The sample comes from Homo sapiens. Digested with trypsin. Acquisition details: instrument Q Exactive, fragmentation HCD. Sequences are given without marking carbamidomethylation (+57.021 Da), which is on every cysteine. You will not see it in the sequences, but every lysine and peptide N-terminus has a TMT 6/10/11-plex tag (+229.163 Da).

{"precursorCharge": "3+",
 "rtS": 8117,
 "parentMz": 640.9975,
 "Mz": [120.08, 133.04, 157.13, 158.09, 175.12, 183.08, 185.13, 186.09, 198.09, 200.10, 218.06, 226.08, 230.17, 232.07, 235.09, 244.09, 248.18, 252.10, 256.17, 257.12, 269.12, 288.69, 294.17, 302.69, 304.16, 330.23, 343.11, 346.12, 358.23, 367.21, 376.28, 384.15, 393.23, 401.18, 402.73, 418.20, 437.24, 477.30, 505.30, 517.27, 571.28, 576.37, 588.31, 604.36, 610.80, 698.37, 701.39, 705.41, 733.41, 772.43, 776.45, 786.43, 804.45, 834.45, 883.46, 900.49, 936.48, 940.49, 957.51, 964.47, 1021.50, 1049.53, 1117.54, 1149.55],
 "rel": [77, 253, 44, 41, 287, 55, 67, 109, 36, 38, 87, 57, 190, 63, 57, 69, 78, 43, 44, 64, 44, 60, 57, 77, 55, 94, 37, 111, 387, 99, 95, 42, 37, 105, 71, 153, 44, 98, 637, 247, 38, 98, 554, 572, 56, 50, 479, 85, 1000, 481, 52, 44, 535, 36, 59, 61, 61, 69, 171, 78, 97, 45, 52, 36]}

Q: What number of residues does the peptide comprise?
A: Peptide length = 15 residues.

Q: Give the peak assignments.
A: 175.12 = y1 +R, 304.16 = y2 +E, 418.20 = y3 +N, 517.27 = y4 +V, 588.31 = y5 +A, 701.39 = y6 +L, 772.43 = y7 +A, 900.49 = y8 +Q, 957.51 = y9 +G, 1117.54 = y10 +C, 358.23 = b1 +Q, 505.30 = b2 +F, 604.36 = b3 +V, 733.41 = b4 +E, 804.45 = b5 +A, 964.47 = b6 +C, 1021.50 = b7 +G, 1149.55 = b8 +Q, 158.09 = y1-NH3, 401.18 = y3-NH3, 571.28 = y5-NH3, 883.46 = y8-NH3, 940.49 = y9-NH3, 786.43 = b5-H2O, 330.23 = a1, 477.30 = a2, 576.37 = a3, 705.41 = a4, 776.45 = a5, 936.48 = a6, 157.13 = int. AL-CO, 185.13 = int. AL, 186.09 = int. GQ, 200.10 = int. QA, 218.06 = int. CG, 226.08 = int. NE-H2O, 232.07 = int. AC, 244.09 = int. NE, 256.17 = int. ALA, 257.12 = int. GQA, 346.12 = int. CGQ, 120.08 = immonium F, 133.04 = immonium C(cam), 230.17 = cleaved tag

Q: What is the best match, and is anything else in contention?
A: QFVEACGQALAVNER - 99%

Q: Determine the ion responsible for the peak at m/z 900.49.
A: The peak at m/z 900.49 is the ion y8, which here means the last 8 residues (QALAVNER), charge 1+.

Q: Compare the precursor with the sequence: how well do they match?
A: Taking 640.9982 as the calculated m/z, the error equals -1.0 ppm.

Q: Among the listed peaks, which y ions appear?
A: y1, y2, y3, y4, y5, y6, y7, y8, y9 and y10.

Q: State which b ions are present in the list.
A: b1, b2, b3, b4, b5, b6, b7 and b8.